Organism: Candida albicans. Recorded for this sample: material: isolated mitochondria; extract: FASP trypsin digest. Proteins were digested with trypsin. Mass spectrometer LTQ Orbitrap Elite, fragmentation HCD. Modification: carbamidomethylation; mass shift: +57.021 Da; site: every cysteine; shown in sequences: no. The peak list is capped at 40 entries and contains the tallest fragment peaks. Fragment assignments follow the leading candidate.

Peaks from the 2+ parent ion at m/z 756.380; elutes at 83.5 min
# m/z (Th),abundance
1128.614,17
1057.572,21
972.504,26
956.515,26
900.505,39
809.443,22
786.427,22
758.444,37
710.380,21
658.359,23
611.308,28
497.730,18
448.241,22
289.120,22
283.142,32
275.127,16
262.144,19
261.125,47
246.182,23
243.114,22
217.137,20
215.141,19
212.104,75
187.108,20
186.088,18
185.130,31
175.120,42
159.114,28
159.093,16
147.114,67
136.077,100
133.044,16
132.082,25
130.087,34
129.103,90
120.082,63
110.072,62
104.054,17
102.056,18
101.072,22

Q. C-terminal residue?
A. Lysine, K.

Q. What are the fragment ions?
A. 147.114 y1 +K, 262.144 y2 +D, 448.241 y4 +SV, 611.308 y5 +Y, 710.380 y6 +V, 809.443 y7 +V, 956.515 y8 +F, 1057.572 y9 +T, 1128.614 y10 +A, 129.103 y1-18, 130.087 y1-17, 283.142 internal PNA, 120.082 imm F, 136.077 imm Y

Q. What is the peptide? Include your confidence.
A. GDPNATFVVYSVDK
Confidence: 0.99

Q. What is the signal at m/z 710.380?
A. m/z 710.380, ion y6, the last 6 residues (VYSVDK), charge 1+.

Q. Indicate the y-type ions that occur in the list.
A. y1, y2, y4, y5, y6, y7, y8, y9 and y10.

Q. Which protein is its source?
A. Abp1p (ABP1, Q5AFA8), residues 23 to 36.

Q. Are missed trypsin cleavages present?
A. Count: 0.